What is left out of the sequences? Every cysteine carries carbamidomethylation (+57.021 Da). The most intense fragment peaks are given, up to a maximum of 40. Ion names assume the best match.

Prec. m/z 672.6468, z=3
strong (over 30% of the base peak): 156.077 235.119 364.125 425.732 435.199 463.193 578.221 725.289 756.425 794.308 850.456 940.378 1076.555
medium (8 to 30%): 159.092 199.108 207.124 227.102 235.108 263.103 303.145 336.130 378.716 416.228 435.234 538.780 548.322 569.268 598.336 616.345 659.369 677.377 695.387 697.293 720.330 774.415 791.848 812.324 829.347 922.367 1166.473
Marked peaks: {"156.077": "y(1)", "303.145": "y(2)", "416.228": "y(3)", "616.345": "y(5)", "850.456": "y(7)", "425.732": "y(7)(2+)", "1076.555": "y(9)", "538.780": "y(9)(2+)", "364.125": "b(3)", "463.193": "b(4)", "578.221": "b(5)", "725.289": "b(6)", "812.324": "b(7)", "940.378": "b(8)", "1166.473": "b(10)", "598.336": "y(5)-H2O", "794.308": "b(7)-H2O", "922.367": "b(8)-H2O", "791.848": "b(14)-H2O(2+)", "336.130": "a(3)", "435.199": "a(4)", "697.293": "a(6)", "199.108": "int(PE-CO)", "207.124": "int(PH-CO)", "227.102": "int(PE)", "235.108": "int(FS)", "235.119": "int(PH)", "263.103": "int(DF)", "435.234": "int(PHTV)", "548.322": "int(PHTVL)", "695.387": "int(PHTVLF)"}
Best hit: (pyro)-QDHVDFSQPEPHTVLFH
Match confidence: near certain
Runners-up: none
Calculated monoisotopic mass: 2014.9173 Da
Mass error: +0.6 ppm
Matched intensity: 84%
Bonds covered: 11 of 16
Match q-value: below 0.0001
Species: Mus musculus

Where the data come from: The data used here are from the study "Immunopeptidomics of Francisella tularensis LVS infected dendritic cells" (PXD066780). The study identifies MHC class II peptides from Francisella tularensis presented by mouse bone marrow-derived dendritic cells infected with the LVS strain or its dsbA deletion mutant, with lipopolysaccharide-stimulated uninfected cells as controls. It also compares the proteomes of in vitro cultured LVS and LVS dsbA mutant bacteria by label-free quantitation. Protease: none. Instrument: Q Exactive.